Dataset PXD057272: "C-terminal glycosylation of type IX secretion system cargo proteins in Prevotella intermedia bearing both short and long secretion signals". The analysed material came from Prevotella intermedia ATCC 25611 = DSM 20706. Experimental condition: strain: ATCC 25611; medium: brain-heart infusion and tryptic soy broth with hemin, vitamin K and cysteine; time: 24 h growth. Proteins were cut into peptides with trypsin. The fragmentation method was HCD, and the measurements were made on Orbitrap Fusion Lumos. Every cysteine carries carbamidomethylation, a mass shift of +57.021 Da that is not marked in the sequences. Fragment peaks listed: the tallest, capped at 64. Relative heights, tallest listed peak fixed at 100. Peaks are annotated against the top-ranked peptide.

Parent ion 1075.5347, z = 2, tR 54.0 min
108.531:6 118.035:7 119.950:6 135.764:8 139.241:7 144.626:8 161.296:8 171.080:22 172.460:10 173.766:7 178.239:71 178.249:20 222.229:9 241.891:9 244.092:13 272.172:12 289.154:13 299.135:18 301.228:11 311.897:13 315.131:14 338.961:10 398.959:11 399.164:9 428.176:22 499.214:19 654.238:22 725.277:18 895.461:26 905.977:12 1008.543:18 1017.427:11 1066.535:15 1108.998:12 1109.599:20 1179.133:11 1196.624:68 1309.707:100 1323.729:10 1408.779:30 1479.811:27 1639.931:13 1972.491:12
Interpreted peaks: 895.461 y8, 1008.543 y9 +L, 1109.599 y10 +T, 1196.624 y11 +S, 1309.707 y12 +L, 1408.779 y13 +V, 1479.811 y14 +A, 244.092 b2 +QD, 428.176 b4 +PS, 654.238 b6-NH3, 725.277 b7-NH3, 1066.535 precursor-H2O++, 299.135 int(PSN), 315.131 int(NEA), 499.214 int(PSNEA)
Candidate: QDPSNEAVLSTLASTYNALR (0.90)
Mods: none
Chemical formula: C91H148N26O34
Calculated monoisotopic mass: 2149.0651 Da
Precursor mass error: -4.8 ppm
Share of listed intensity explained: 54%
Cleavages seen: 9 of 19
Observed mass: 2149.055 Da
Peptide ends: one end was not made by the enzyme
Stretches of unproven order: Q1-D2, P3-S4, N5-E6, A13-R20